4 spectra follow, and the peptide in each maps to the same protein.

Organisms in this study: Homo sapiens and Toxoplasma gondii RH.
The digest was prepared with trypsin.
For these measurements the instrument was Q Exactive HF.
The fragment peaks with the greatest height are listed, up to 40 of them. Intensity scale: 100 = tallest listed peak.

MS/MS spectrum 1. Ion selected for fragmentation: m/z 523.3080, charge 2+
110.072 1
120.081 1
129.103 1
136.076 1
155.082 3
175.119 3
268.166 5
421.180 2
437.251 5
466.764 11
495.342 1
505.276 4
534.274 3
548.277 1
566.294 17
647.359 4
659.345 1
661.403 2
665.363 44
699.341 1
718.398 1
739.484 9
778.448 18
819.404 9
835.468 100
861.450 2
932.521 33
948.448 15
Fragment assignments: 175.12 y1, 437.25 y3, 566.29 y4, 665.36 y5, 778.45 y6, 835.47 y7, 932.52 y8, 466.76 y8^2, 268.17 b3, 155.08 internal PG, 659.35 internal PGIVEY, 136.08 imm(Y)
Matches:
1. LPGIVEYVR (confidence 99%)

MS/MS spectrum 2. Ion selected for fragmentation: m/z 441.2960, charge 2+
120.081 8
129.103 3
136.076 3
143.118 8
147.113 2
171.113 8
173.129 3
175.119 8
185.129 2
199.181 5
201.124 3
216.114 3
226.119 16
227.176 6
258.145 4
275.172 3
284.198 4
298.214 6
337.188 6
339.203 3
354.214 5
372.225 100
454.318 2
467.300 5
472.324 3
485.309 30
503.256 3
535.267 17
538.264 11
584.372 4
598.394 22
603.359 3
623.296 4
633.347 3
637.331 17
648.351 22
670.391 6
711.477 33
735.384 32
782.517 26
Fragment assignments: 147.11 y1, 275.17 y2, 372.23 y3, 485.31 y4, 598.39 y5, 711.48 y6, 782.52 y7, 171.11 b2, 284.20 b3, 129.10 y1-H2O, 258.15 y2-NH3, 354.21 y3-H2O, 467.30 y4-H2O, 143.12 a2, 185.13 internal AL, 199.18 internal LL-CO, 226.12 internal PQ, 227.18 internal LL, 298.21 internal ALL, 339.20 internal LPQ
Matches:
1. VALLLPQK (confidence 99%)

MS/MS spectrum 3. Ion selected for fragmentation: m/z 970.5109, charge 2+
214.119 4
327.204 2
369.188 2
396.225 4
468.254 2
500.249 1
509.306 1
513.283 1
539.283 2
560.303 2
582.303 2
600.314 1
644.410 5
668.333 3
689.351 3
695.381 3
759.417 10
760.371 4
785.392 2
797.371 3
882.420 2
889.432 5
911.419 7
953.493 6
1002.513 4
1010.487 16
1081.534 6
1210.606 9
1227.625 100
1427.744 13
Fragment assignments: 560.30 y5, 689.35 y6, 889.43 y8, 1002.51 y9, 1227.63 y12, 1427.74 y14, 214.12 b2, 327.20 b3, 513.28 b4, 600.31 b5, 1210.61 y12-NH3, 582.30 b5-H2O, 695.38 b6-H2O, 539.28 internal PGALEA
Matches:
1. VNIWSLPGALEAEENVAK (confidence 99%)

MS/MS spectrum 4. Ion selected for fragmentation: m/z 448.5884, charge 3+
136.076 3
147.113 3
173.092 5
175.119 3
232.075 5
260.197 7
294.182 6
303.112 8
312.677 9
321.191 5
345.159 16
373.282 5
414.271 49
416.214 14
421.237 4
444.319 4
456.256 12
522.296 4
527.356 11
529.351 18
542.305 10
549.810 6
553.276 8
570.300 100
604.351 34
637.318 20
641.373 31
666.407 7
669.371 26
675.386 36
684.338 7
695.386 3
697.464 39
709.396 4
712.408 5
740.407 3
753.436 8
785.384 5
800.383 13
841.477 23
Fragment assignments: 147.11 y1, 260.20 y2, 373.28 y3, 444.32 y4, 604.35 y5, 675.39 y6, 456.26 b4, 570.30 b5, 669.37 b6, 740.41 b7, 553.28 b5-NH3, 542.31 a5, 641.37 a6, 712.41 a7, 232.08 internal AC(cam), 303.11 internal AC(cam)A, 345.16 internal C(cam)AL
Matches:
1. LRGENVAC(cam)ALLK (confidence 99%)

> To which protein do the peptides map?
Nuclease and tudor domain-containing protein (BN1205_035920, B9PNS2, Toxoplasma gondii).

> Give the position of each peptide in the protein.
LRGENVACALLK (92-103), LPGIVEYVR (175-183), VALLLPQK (190-197), VNIWSLPGALEAEENVAK (672-689).

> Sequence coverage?
That is 47 of 941 residues, so 5%.